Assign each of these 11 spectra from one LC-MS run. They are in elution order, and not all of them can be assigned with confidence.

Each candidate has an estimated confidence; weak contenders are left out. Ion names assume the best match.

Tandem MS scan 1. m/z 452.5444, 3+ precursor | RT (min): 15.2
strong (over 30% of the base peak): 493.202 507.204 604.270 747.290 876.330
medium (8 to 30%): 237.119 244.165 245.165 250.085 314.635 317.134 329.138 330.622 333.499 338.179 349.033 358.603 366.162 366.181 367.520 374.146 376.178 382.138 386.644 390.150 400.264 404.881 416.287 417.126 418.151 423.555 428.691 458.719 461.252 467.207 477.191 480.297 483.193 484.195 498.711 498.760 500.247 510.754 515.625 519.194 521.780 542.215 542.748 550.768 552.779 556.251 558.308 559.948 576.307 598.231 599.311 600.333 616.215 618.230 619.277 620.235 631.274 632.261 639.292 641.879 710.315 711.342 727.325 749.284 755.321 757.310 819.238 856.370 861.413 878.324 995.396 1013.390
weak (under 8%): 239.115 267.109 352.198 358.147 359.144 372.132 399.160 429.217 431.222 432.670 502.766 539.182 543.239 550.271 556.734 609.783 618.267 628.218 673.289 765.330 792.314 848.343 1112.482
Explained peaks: 244.165: y2, 480.297: y4, 861.413: y7, 431.222: y7²⁺, 333.499: y8³⁺, 550.271: y9²⁺, 358.147: b3, 632.261: b5, 747.290: b6, 374.146: b6²⁺, 876.330: b7, 1013.390: b8, 507.204: b8²⁺, 556.734: b9²⁺, 477.191: b4-H2O, 995.396: b8-H2O, 604.270: a5, 848.343: a7, 352.198: int(LTH), 366.181: int(EHV), 382.138: int(HDE), 390.150: int(HHD), 519.194: int(HHDE)
Peptide matches:
#1 C[+39.9949]LTHHDEHVPK, 50%
#2 something else, 50%

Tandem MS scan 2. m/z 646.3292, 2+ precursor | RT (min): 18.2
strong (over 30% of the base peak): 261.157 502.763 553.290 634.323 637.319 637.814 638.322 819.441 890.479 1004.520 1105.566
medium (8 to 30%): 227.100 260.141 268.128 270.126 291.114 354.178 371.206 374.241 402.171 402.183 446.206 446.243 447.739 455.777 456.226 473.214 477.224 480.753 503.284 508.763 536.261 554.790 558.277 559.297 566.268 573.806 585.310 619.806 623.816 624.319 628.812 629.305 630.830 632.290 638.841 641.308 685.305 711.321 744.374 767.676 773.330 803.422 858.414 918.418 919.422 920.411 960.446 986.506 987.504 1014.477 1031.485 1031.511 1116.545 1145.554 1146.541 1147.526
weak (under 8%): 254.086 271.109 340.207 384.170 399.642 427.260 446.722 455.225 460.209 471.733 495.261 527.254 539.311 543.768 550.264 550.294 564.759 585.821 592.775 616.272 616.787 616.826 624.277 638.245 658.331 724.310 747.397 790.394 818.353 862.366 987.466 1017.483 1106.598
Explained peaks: 261.157: y2, 374.241: y3, 503.284: y4, 634.323: y5, 819.441: y6, 890.479: y7, 1004.520: y8, 502.763: y8²⁺, 1105.566: y9, 553.290: y9²⁺, 402.183: b3, 473.214: b4, 658.331: b5, 918.418: b7, 1145.554: b9, 986.506: y8-H2O, 987.504: y8-NH3, 270.126: b2-H2O, 384.170: b3-H2O, 641.308: b5-NH3, 1014.477: b8-NH3, 564.759: b9-NH3²⁺, 260.141: a2, 637.319: prec-H2O²⁺, 637.814: prec-NH3²⁺, 371.206: int(NAK[+57.0215]), 446.206: int(K[+57.0215]ME)
Peptide matches:
#1 WTNAK[+57.0215]MEINK, 75%
#2 something else, 25%

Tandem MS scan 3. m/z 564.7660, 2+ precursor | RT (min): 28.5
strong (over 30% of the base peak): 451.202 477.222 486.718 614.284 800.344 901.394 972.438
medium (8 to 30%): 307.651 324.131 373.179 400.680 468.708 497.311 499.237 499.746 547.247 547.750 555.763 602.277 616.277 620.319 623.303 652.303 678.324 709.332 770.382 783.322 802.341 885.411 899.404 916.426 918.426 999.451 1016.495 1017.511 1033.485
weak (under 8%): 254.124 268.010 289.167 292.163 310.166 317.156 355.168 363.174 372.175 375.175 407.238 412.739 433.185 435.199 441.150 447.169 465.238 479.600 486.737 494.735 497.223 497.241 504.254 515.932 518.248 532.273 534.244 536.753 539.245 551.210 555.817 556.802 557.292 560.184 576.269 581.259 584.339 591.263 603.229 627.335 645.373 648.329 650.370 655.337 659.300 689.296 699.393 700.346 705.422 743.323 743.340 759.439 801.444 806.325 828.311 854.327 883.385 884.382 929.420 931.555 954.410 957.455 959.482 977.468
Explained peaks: 289.167: y2, 477.222: y4, 614.284: y5, 307.651: y5²⁺, 743.323: y6, 800.344: y7, 400.680: y7²⁺, 901.394: y8, 451.202: y8²⁺, 972.438: y9, 486.718: y9²⁺, 652.303: b7, 709.332: b8, 355.168: b8²⁺, 954.410: b10, 783.322: y7-NH3, 883.385: y8-H2O, 884.382: y8-NH3, 497.241: b6-H2O, 468.708: b10-H2O²⁺, 555.763: prec-H2O²⁺, 324.131: int(GEH)
Peptide matches:
#1 GVATGEHGMNR, 99%
Monoisotopic mass: 1127.5142 Da | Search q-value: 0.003 | Residues whose order the peaks leave open: G1-V2

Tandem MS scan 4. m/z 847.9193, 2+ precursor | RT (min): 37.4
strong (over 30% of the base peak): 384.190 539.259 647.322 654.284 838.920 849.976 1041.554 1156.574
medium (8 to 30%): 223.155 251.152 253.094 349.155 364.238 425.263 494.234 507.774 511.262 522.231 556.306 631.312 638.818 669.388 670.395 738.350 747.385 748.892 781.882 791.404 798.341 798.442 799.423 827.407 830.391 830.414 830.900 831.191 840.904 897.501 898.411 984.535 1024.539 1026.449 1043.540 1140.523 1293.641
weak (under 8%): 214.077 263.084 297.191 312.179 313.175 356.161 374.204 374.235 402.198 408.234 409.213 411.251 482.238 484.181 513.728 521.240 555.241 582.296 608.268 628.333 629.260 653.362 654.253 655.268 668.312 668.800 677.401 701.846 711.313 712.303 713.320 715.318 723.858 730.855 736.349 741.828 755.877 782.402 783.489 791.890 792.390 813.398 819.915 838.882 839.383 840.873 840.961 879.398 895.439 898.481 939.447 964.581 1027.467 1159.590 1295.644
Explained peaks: 312.179: y2, 425.263: y3, 556.306: y4, 669.388: y5, 798.442: y6, 897.501: y7, 984.535: y8, 1041.554: y9, 1156.574: y10, 1293.641: y11, 647.322: y11²⁺, 747.385: y13²⁺, 402.198: b5, 539.259: b6, 654.284: b7, 711.313: b8, 356.161: b8²⁺, 798.341: b9, 1026.449: b11, 513.728: b11²⁺, 408.234: y3-NH3, 1024.539: y9-NH3, 638.818: y11-NH3²⁺, 781.882: y14-H2O²⁺, 384.190: b5-H2O, 521.240: b6-H2O, 879.398: b10-H2O, 374.204: a5, 511.262: a6, 838.920: prec-H2O²⁺, 223.155: int(IH-CO), 251.152: int(IH), 253.094: int(HD)
Peptide matches:
#1 GGSSIHDGSVELMLHR, 99%
Monoisotopic mass: 1693.8206 Da | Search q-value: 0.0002 | Residues whose order the peaks leave open: G1-S3, S4-I5, H15-R16

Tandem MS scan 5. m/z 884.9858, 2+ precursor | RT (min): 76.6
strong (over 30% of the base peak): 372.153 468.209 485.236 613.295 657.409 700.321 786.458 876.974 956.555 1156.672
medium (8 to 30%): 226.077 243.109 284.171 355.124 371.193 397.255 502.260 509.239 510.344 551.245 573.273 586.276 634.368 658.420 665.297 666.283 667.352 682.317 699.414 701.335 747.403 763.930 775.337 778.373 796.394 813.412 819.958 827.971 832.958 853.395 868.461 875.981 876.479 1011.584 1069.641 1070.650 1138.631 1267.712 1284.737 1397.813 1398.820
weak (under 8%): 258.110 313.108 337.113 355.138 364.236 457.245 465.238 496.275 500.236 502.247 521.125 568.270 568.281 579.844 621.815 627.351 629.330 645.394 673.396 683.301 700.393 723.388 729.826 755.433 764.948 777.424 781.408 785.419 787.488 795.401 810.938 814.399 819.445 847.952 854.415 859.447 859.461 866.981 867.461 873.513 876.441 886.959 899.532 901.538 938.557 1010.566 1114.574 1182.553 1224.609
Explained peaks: nothing assigned
Peptide matches: unassigned

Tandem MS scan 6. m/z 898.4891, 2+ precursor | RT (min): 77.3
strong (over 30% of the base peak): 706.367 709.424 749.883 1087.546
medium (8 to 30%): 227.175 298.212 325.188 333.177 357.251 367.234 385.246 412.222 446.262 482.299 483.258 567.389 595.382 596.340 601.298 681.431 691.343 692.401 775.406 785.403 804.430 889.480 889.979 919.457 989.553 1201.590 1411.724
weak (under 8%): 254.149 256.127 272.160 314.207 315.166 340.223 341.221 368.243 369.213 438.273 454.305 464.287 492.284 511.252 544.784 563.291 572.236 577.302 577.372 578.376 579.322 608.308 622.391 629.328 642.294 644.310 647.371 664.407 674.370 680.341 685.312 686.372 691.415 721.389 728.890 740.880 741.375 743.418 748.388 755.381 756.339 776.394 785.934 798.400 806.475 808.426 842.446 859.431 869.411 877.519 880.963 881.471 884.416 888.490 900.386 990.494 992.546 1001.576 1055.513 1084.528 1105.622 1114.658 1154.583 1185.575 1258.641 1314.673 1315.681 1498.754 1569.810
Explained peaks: nothing assigned
Peptide matches: no reliable match

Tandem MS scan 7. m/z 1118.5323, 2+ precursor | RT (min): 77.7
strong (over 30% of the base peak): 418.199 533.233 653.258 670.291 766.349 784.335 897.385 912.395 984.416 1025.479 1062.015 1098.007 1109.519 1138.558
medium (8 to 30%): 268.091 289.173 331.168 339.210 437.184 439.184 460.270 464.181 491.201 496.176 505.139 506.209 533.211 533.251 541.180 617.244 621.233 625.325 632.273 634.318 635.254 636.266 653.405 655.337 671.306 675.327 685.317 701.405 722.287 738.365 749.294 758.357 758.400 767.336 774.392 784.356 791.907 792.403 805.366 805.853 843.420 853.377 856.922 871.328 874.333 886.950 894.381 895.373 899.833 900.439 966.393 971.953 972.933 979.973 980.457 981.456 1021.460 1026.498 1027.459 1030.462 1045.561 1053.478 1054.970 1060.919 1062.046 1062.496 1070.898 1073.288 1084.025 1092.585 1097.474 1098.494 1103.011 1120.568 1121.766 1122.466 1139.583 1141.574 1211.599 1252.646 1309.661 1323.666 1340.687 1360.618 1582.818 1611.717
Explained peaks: 418.199: y3, 533.233: y4, 670.291: y5, 784.335: y6, 912.395: y7, 1025.479: y8, 1138.558: y9, 1582.818: y13, 791.907: y13²⁺, 979.973: y16²⁺, 437.184: b3, 653.258: b5, 766.349: b6, 897.385: b7, 984.416: b8, 1323.666: b11, 894.381: y7-H2O, 895.373: y7-NH3, 1120.568: y9-H2O, 506.209: b4-H2O, 635.254: b5-H2O, 966.393: b8-H2O, 843.420: b14-NH3²⁺, 900.439: b15-H2O²⁺, 1109.519: prec-NH3²⁺, 496.176: int(NHDE), 792.403: y13²⁺ M+1
Peptide matches:
#1 LYC[+57.0215]SELMSILLQNHDENR isolated at M+1, 99%
Monoisotopic mass: 2234.0460 Da | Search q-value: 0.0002 | Residues whose order the peaks leave open: L1-Y2, S4-E5, E16-R18

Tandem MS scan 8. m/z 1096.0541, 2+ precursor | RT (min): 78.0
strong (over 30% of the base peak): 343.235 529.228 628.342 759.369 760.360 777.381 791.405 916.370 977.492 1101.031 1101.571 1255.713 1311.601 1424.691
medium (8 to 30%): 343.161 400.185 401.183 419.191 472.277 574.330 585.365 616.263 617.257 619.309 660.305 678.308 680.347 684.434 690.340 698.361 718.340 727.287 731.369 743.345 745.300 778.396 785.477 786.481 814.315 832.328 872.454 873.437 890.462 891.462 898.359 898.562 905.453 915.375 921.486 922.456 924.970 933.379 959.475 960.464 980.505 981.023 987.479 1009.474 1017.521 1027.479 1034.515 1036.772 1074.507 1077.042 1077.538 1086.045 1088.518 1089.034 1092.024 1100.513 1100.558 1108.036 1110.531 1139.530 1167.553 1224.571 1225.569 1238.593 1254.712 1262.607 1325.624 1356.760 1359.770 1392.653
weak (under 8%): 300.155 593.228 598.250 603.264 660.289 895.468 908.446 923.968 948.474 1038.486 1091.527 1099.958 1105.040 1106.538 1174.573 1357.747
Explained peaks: 343.235: y3, 472.277: y4, 585.365: y5, 684.434: y6, 785.477: y7, 898.562: y8, 1357.747: y12, 923.968: y17²⁺, 980.505: y18²⁺, 343.161: b3, 400.185: b4, 529.228: b5, 616.263: b6, 745.300: b7, 832.328: b8, 933.379: b9, 778.396: y14-H2O²⁺, 598.250: b6-H2O, 727.287: b7-H2O, 814.315: b8-H2O, 915.375: b9-H2O, 916.370: b9-NH3, 1086.045: prec-H2O²⁺, 300.155: int(LGE), 786.481: y7 M+1
Peptide matches:
#1 NDLGESESTPC[+57.0215]TLTVLEPVK isolated at M+2, 90%
Monoisotopic mass: 2188.0569 Da | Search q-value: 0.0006 | Residues whose order the peaks leave open: N1-D2, P10-T12, P18-K20

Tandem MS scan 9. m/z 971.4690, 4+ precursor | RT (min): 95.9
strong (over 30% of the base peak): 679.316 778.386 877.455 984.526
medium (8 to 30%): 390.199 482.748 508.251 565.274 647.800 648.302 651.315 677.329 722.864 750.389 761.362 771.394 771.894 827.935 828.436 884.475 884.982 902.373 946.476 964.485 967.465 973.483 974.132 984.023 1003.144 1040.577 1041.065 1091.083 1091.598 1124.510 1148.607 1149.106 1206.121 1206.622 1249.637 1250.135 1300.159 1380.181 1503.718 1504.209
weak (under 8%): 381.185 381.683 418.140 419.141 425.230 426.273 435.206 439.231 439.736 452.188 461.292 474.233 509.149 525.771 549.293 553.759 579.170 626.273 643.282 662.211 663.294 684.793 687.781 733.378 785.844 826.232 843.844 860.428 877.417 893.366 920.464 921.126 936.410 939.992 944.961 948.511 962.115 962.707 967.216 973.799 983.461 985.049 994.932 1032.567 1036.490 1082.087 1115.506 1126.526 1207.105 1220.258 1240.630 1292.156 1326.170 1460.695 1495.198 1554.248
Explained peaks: nothing assigned
Peptide matches: unknown

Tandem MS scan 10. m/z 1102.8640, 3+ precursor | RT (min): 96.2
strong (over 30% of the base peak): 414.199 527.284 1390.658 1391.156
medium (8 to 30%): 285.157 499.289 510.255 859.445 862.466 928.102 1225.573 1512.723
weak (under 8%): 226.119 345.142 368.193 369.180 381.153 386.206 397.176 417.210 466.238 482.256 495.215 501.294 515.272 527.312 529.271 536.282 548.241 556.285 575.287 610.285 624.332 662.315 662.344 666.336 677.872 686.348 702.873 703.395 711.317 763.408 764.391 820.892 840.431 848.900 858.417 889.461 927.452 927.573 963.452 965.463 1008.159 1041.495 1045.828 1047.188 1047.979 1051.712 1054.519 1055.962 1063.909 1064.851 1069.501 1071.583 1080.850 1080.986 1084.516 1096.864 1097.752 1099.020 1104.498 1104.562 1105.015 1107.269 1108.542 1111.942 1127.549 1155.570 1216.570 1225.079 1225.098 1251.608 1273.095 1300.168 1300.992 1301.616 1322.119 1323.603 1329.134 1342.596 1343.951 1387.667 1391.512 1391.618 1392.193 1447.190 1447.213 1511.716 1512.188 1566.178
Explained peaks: nothing assigned
Peptide matches: unknown

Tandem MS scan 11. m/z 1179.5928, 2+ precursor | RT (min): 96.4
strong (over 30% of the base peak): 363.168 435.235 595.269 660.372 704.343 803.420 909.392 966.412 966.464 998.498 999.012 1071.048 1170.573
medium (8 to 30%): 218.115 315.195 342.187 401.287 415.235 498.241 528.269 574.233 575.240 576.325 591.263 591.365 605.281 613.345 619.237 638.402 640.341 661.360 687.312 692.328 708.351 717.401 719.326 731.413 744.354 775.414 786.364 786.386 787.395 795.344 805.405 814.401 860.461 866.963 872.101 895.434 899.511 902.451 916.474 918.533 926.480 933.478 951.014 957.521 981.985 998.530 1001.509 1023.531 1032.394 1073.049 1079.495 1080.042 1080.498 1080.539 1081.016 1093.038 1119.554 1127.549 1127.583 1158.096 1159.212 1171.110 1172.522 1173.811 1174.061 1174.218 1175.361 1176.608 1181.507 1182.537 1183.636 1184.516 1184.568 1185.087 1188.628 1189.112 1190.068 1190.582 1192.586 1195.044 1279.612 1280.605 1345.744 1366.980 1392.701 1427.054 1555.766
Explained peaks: 435.235: y3, 595.269: y4, 795.344: y6, 909.392: y7, 966.412: y8, 1079.495: y9, 1192.586: y10, 1279.612: y11, 1392.701: y12, 1555.766: y13, 998.530: y17²⁺, 1080.042: y18²⁺, 363.168: b3, 803.420: b7, 933.478: y16-NH3²⁺, 1071.048: y18-H2O²⁺, 1170.573: prec-H2O²⁺, 1080.498: y9 M+1, 1080.539: y18²⁺ M+1, 1280.605: y11 M+1
Peptide matches:
#1 QAYP[+15.9949]TLIYLSLLGNEAC[+57.0215]PYR, 65%
#2 something else, 35%

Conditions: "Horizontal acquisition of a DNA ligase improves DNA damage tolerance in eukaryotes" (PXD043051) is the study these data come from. This sample is of Adineta vaga origin. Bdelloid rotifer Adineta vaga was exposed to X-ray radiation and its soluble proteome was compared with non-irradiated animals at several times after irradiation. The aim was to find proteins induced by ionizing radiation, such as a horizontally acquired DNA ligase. Conditions of this sample: material: whole animal soluble protein extract. Proteolysis: trypsin. MS instrument: timsTOF Pro.